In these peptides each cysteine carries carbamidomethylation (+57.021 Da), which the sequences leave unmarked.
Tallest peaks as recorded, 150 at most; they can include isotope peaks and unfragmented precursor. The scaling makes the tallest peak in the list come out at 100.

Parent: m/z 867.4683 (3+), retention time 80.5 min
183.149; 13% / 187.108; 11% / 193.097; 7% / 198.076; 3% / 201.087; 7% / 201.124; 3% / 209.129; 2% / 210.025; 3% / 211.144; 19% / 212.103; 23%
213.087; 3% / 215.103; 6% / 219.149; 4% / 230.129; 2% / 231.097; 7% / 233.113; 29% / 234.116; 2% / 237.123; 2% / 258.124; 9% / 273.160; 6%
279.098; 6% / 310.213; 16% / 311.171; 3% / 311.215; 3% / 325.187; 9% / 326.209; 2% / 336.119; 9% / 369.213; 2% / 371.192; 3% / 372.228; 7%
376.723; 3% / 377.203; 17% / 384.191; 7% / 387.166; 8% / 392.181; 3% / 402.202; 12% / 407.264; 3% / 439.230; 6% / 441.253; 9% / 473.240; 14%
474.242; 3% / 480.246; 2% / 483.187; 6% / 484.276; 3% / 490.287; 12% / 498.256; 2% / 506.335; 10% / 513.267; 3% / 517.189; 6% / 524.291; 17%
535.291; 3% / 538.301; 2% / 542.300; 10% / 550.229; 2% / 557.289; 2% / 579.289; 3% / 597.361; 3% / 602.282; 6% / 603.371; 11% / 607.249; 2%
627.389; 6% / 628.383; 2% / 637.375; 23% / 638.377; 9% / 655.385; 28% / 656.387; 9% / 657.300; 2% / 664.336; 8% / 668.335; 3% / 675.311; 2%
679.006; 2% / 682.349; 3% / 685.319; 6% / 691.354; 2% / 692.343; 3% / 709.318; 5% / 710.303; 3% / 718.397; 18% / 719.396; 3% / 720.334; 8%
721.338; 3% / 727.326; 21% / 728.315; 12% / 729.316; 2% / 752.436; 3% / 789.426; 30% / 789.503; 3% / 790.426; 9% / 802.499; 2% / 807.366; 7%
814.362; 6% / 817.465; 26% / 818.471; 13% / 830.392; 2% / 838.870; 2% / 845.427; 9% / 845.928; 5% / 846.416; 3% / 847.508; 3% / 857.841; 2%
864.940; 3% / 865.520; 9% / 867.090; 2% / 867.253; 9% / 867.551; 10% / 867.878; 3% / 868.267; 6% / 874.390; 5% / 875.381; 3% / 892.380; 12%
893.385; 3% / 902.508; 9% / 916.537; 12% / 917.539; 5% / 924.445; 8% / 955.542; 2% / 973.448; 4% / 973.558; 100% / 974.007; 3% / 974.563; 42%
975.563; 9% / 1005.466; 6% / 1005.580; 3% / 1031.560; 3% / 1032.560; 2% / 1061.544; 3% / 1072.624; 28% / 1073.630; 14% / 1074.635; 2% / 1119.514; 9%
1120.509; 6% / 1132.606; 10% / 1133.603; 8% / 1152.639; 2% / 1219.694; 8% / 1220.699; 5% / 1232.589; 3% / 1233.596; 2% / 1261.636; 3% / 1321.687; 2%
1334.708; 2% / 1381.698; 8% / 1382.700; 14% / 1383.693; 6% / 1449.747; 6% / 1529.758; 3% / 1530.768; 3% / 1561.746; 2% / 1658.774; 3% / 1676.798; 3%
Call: PLVMTLPIGTENDFVGVVDILTEK
Confidence: 99%
Alternatives: none
Backbone bonds with an ion: 18 of 23 | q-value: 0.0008 | From protein: Elongation factor G 1 (fusA, P28371) | Residues: 157-180 | Neutral mass: 2599.383 Da
Matched peaks: 183.149 is a2, 187.108 is int(VD-CO), 211.144 is b2, 213.087 is int(TE-H2O), 215.103 is int(VD), 231.097 is int(TE), 310.213 is b3, 311.215 is b3 M+1, 369.213 is int(PIGT), 371.192 is int(GVVD), 377.203 is y3, 441.253 is b4, 490.287 is y4, 498.256 is int(PIGTE), 524.291 is b5-H2O, 542.300 is b5, 603.371 is y5, 627.389 is a6, 637.375 is b6-H2O, 638.377 is b6-H2O M+1, 655.385 is b6, 656.387 is b6 M+1, 718.397 is y6, 719.396 is y6 M+1, 752.436 is b7, 817.465 is y7, 818.471 is y7 M+1, 847.508 is b8-H2O, 865.520 is b8, 916.537 is y8, 917.539 is y8 M+1, 955.542 is y9-H2O, 973.558 is y9, 974.563 is y9 M+1, 975.563 is y9 M+2, 1005.580 is b10-H2O, 1072.624 is y10, 1073.630 is y10 M+1, 1074.635 is y10 M+2, 1152.639 is b11, 1219.694 is y11, 1220.699 is y11 M+1, 1334.708 is y12, 1381.698 is b13, 1382.700 is b13 M+1, 1383.693 is b13 M+2

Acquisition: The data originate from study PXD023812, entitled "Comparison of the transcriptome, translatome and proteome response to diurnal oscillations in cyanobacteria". Organism(s): Synechocystis sp. PCC 6803 substr. GT-I. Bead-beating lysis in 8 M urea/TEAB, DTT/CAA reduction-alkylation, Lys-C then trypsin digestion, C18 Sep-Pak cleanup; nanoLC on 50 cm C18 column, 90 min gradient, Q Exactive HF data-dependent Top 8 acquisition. Sample conditions: strain: PCC 6803 substrain GT-I; material: cells; medium: BG-11; setting: turbidostat photobioreactor, artificial day-night light regime, 7% CO2. Proteolysis was carried out with trypsin. Acquisition: HCD on Q Exactive HF.